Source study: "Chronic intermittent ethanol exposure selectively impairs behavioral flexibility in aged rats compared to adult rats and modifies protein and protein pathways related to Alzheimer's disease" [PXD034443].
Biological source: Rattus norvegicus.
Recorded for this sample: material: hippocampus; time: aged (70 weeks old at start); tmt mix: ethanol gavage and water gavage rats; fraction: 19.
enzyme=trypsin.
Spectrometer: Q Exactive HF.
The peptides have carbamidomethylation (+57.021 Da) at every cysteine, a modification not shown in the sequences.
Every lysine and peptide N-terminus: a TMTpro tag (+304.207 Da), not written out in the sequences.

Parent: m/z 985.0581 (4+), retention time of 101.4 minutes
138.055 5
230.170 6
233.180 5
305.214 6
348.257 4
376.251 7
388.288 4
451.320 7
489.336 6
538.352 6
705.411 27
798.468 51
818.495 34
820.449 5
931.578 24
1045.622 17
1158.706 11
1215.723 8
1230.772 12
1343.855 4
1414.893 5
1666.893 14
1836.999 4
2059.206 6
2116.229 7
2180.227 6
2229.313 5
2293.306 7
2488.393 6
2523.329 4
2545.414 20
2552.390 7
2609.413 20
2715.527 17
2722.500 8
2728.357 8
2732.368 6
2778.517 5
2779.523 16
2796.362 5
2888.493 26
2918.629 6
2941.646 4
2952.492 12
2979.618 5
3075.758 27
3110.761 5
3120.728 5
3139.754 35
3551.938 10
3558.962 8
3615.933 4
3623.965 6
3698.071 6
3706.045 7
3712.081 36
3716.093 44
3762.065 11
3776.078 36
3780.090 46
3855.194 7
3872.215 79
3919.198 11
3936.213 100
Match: AITDIINIGIGGSDLGPLM[+15.9949]VTEALKPYSK with a sodium ion in place of a proton (+21.982 Da); the site is not settled
Est. probability: 80%
Runners-up: AITDIINIGIGGSDLGP[+15.9949]LMVTEALKPYSK and a sodium ion in place of a proton (+21.982 Da), position not fixed by the fragments, 10%
Same sequence; the site is what is uncertain.
From protein: Glucose-6-phosphate isomerase (Gpi, Q6P6V0)
Location: 148-176
Taxon: Rattus norvegicus
Assignments (first sequence):
305.214  tag ion
348.257  a1
376.251  b1
451.320  y1
489.336  b2
538.352  y2
705.411  b4
798.468  y4
818.495  b5
931.578  b6
1045.622  b7
1158.706  b8
1215.723  b9
1230.772  y5
1343.855  y6
1414.893  y7
1666.893  b14
1836.999  b16
2488.393  y18-CH4SO
2523.329  b22
2545.414  y19-CH4SO
2552.390  y18
2609.413  y19
2715.527  y21-CH4SO
2722.500  y20
2779.523  y21
3075.758  b25-CH4SO
3139.754  b25